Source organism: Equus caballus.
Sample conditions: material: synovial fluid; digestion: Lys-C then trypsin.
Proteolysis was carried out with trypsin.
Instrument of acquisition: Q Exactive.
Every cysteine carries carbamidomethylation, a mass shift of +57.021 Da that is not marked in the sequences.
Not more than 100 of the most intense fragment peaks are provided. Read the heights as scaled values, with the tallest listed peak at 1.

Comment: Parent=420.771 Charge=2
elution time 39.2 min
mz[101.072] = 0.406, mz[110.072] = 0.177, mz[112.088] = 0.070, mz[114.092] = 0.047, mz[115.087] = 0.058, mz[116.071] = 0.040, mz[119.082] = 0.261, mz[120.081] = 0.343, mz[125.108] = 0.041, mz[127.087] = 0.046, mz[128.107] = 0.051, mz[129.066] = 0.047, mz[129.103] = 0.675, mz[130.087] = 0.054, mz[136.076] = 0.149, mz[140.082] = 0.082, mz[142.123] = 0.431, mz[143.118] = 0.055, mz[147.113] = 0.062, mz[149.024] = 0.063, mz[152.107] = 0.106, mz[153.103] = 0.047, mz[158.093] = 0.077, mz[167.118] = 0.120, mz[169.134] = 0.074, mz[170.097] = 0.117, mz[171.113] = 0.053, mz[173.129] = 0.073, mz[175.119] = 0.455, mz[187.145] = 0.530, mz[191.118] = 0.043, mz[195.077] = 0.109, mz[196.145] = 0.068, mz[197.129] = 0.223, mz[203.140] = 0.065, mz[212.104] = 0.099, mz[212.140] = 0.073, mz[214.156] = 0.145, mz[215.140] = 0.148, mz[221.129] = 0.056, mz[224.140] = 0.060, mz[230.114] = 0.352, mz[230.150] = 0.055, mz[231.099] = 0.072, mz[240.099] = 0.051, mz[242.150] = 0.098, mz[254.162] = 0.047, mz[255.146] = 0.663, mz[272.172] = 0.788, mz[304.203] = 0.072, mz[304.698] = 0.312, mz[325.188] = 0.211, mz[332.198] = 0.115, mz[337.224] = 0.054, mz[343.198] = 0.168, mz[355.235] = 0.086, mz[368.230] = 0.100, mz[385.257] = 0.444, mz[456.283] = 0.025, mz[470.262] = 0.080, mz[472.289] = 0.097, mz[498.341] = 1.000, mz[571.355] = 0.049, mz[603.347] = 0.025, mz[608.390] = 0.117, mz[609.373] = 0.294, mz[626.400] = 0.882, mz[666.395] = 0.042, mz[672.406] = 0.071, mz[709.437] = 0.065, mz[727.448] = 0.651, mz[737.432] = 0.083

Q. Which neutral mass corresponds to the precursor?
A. The m/z less the proton mass (1.00728), all multiplied by 2, is 839.527 Da.

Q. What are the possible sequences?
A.
- ITQLLPR, confident

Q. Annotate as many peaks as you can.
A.
175.119,y1+
272.172,y2+
385.257,y3+
498.341,y4+
626.400,y5+
727.448,y6+
215.140,b2+
343.198,b3+
456.283,b4+
158.093,y1-NH3+
254.162,y2-H2O+
255.146,y2-NH3+
368.230,y3-NH3+
609.373,y5-NH3+
709.437,y6-H2O+
197.129,b2-H2O+
325.188,b3-H2O+
187.145,a2+
212.104,internal TQ-H2O
214.156,internal QL-CO
230.114,internal TQ
242.150,internal QL
355.235,internal QLL
101.072,imm(Q)
112.088,imm(R-NH3)

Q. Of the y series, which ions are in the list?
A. y1, y2, y3, y4, y5 and y6.

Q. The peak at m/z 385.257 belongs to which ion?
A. The ion y3+ gives the peak at m/z 385.257; it corresponds to the last 3 residues (LPR), charge 1+.

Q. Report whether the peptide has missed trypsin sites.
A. Count: 0.